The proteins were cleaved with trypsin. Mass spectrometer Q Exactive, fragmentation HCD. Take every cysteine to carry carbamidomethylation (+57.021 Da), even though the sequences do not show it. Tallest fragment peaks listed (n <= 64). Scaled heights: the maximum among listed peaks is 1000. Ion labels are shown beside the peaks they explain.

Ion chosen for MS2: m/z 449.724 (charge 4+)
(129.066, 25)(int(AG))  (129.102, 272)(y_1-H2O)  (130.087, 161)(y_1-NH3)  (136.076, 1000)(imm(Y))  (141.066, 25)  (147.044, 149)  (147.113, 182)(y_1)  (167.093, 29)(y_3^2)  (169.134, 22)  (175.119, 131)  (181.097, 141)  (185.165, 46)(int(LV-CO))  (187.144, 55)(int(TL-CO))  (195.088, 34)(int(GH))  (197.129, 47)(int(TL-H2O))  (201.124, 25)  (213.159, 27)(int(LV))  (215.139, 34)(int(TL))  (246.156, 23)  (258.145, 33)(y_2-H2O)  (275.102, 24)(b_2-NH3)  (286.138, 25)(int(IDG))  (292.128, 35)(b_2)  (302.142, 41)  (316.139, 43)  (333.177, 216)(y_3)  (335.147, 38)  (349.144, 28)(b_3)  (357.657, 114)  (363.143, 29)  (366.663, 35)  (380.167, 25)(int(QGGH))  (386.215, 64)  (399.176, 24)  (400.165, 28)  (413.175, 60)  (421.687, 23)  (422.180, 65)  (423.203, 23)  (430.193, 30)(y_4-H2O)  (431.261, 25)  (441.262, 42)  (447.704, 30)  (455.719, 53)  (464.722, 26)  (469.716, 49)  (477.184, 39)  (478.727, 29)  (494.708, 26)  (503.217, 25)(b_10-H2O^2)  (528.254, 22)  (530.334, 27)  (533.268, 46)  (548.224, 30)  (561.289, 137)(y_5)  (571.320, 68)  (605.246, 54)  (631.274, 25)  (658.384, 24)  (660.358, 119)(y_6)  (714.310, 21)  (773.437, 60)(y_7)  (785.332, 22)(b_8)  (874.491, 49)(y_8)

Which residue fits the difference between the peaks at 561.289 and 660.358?
The gap amounts to 99.069; the matching residue is valine (V) at residue mass 99.068.

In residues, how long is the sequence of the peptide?
It contains 17 residues.

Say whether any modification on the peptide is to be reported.
No modifications to list.

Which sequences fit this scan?
YQGGHNAGHTLVIDGEK
Estimated probability: 0.99
Other candidates: none

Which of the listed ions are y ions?
y1, y3, y5, y6, y7 and y8.

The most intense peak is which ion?
m/z 136.076 = imm(Y); the immonium ion of tyrosine.

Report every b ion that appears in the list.
b2, b3 and b8.